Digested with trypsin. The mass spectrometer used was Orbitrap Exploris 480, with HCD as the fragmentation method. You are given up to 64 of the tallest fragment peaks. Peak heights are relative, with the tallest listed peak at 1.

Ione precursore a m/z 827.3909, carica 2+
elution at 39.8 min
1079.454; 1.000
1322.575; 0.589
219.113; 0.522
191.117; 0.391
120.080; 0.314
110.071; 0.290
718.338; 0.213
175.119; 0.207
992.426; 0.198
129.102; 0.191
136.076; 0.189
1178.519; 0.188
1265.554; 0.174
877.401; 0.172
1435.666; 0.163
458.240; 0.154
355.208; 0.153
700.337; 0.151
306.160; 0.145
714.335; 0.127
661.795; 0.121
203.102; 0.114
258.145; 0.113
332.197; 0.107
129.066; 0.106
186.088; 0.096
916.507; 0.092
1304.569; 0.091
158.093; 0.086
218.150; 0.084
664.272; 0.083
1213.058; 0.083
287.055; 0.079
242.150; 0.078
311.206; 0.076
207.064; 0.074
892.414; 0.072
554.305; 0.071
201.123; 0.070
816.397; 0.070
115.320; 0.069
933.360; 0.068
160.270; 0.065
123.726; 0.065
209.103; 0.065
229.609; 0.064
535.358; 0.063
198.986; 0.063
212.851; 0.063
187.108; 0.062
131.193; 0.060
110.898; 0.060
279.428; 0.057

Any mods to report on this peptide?
Yes, the peptide is modified: carbamidomethylation on C10.

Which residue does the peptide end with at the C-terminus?
K (lysine).

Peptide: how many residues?
It has 15 residues.

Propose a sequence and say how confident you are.
- AFLGSVSDYC(cam)AQHAK (near certain, 99%)

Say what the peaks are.
imm. H (110.071), imm. F (120.080), y1-H2O+ (129.102), imm. Y (136.076), int. SV (187.108), a2+ (191.117), y2-NH3+ (201.123), int. HA (209.103), y2+ (218.150), b2+ (219.113), int. LGS (258.145), b3+ (332.197), y3+ (355.208), b5-H2O+ (458.240), y5+ (554.305), y12++ (661.795), y6+ (714.335), y13++ (718.338), y7+ (877.401), y8+ (992.426), y9+ (1079.454), y10+ (1178.519), y11+ (1265.554), y12-H2O+ (1304.569), y12+ (1322.575), y13+ (1435.666)